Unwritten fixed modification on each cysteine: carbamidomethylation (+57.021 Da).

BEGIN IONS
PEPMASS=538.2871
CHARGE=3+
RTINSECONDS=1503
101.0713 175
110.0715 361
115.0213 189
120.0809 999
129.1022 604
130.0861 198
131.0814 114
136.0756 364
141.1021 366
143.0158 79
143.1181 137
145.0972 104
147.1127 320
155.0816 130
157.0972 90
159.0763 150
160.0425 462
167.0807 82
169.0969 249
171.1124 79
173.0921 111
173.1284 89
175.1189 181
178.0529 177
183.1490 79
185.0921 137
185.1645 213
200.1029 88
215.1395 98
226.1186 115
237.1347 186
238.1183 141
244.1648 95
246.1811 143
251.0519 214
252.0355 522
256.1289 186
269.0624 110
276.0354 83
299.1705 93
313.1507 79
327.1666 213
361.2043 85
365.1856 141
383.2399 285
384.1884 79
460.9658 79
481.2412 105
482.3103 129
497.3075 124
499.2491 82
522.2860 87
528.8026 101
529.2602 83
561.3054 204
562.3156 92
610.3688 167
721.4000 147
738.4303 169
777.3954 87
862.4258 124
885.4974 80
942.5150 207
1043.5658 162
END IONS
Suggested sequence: APSAATATGFQQVHVK
Match confidence: near certain
Next best: nothing close
Calculated monoisotopic mass: 1611.8369 Da
Precursor mass error: +1.6 ppm
Explained intensity: 60%
Cleavages seen: 13 of 15
Order taken from the database: A1-P2, A5-T6
Peak assignments: 101.0713: Imm-Q; 110.0715: Imm-H; 120.0809: Imm-F; 129.1022: y(1)-H2O; 130.0861: y(1)-NH3; 131.0814: internal SA-CO; 141.1021: a(2); 145.0972: internal AT-CO; 147.1127: y(1); 155.0816: internal AT-H2O; 157.0972: internal PS-CO; 159.0763: internal SA; 167.0807: internal PS-H2O; 169.0969: b(2); 173.0921: internal AT; 185.0921: internal PS; 237.1347: internal VH; 238.1183: b(3)-H2O; 246.1811: y(2); 256.1289: b(3); 299.1705: a(4); 327.1666: b(4); 361.2043: y(6)-NH3(2+); 383.2399: y(3); 481.2412: b(6)-H2O; 482.3103: y(4); 499.2491: b(6); 522.2860: y(9)(2+); 610.3688: y(5); 721.4000: y(6)-NH3; 738.4303: y(6); 885.4974: y(7); 942.5150: y(8); 1043.5658: y(9)

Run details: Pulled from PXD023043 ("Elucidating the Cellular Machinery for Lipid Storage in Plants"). Sample organism: Nicotiana benthamiana. The study searches for proteins that interact with lipid droplet biogenesis factors in plants. GFP-tagged Arabidopsis LDIP and SEIPIN1 (with or without co-expressed LEC2) or free GFP were transiently expressed in Nicotiana benthamiana leaves and captured on GFP-Trap beads, and co-purified proteins were identified by mass spectrometry. Recorded for this sample: material: leaf GFP affinity capture eluate; extract: GFP-Trap pull-down, in-gel trypsin digest. Protease for the digest: trypsin. The mass spectrometer was Q Exactive.